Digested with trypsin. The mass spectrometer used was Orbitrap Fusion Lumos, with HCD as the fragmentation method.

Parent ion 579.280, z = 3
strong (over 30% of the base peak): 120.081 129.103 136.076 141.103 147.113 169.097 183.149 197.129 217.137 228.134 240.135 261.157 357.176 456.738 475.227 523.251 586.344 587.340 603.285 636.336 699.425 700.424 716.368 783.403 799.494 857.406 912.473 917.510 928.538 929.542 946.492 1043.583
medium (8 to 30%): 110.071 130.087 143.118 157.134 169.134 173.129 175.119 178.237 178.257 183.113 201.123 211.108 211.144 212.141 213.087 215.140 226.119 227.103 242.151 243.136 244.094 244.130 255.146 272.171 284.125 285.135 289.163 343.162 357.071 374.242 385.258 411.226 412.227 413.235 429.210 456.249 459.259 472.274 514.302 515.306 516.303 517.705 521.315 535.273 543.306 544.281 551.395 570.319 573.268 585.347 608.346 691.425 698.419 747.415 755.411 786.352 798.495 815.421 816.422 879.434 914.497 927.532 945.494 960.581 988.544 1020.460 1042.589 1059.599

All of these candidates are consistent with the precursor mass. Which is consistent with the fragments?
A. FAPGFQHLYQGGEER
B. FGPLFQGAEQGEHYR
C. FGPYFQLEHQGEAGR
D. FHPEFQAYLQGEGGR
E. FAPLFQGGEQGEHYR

The answer is D. Matches among the b and y ions: 1 for A, 1 for B, 1 for C, 9 for D and 1 for E.

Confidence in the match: very strong
Peaks accounted for: immonium H (110.071); immonium F (120.081); immonium Y (136.076); y1 (175.119); b2 (285.135); y3 (289.163); y5 (475.227); y6 (603.285); y7 (716.368); b6 (786.352); y8 (879.434); b8 (1020.460)